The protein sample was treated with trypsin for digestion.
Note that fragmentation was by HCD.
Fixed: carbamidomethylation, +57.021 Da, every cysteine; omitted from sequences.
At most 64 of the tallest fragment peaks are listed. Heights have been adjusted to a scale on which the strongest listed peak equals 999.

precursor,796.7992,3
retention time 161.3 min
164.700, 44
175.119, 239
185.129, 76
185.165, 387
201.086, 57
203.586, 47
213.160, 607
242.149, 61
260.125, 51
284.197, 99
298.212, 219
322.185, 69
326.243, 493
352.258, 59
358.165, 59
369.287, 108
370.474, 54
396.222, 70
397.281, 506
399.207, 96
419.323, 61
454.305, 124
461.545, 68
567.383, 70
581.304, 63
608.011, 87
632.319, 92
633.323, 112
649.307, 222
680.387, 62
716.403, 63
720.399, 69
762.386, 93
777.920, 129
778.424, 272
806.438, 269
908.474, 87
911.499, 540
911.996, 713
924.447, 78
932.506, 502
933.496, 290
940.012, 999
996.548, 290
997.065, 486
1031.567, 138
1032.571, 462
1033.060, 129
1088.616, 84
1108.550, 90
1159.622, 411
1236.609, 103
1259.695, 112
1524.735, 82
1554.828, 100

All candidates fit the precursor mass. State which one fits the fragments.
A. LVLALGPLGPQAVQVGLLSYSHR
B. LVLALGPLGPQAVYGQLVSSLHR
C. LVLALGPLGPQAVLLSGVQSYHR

Candidate A. Totals of matched b and y ions: 18 for A, 13 for B and 13 for C.

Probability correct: 0.99
Ion assignments: 175.119 -> y1, 399.207 -> y3, 649.307 -> y5, 762.386 -> y6, 932.506 -> y8, 1031.567 -> y9, 1159.622 -> y10, 1554.828 -> y14, 777.920 -> y14^2, 806.438 -> y15^2, 911.499 -> y17^2, 940.012 -> y18^2, 996.548 -> y19^2, 1088.616 -> y21^2, 213.160 -> b2, 326.243 -> b3, 397.281 -> b4, 567.383 -> b6, 720.399 -> y13-H2O^2, 185.165 -> a2, 369.287 -> a4, 185.129 -> internal LA, 242.149 -> internal ALG, 284.197 -> internal VLA, 298.212 -> internal LAL, 396.222 -> internal LGPQ, 911.996 -> y17^2 M+1